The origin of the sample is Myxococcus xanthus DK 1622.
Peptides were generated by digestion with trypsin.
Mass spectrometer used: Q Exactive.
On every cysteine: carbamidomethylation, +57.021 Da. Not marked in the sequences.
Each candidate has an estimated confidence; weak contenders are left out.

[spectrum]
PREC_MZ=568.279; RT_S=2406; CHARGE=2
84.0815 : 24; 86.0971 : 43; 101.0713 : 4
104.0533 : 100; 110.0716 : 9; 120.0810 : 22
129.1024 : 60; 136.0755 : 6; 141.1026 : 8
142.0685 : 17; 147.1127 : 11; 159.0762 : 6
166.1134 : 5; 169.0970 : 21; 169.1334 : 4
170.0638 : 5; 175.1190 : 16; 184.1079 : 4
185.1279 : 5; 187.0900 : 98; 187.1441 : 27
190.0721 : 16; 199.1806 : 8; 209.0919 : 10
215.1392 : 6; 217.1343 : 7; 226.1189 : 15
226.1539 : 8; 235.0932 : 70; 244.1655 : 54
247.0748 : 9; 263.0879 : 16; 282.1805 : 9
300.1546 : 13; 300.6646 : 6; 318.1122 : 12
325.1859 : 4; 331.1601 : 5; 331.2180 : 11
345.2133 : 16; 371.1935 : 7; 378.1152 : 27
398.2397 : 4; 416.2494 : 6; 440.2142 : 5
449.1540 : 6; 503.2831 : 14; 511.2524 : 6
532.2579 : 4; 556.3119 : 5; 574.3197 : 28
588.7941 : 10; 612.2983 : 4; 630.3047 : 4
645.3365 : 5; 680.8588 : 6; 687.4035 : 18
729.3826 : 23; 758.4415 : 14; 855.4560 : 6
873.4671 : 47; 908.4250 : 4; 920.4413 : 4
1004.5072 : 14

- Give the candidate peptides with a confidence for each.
  MMDALASATPK
Probability: 0.99

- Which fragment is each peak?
  84.08: imm K-NH3, 86.10: imm L/I, 104.05: imm M, 129.10: y1-H2O, 147.11: y1, 159.08: AS internal, 185.13: AL internal, 226.15: y2-H2O, 235.09: a2, 244.17: y2, 247.07: MD internal, 263.09: b2, 300.15: DAL internal, 318.11: MDA internal, 331.16: ASAT internal, 345.21: y3, 371.19: DALA internal, 378.12: b3, 398.24: y4-H2O, 416.25: y4, 449.15: b4, 503.28: y5, 556.31: y6-H2O, 574.32: y6, 687.40: y7, 758.44: y8, 855.46: y9-H2O, 873.47: y9, 1004.51: y10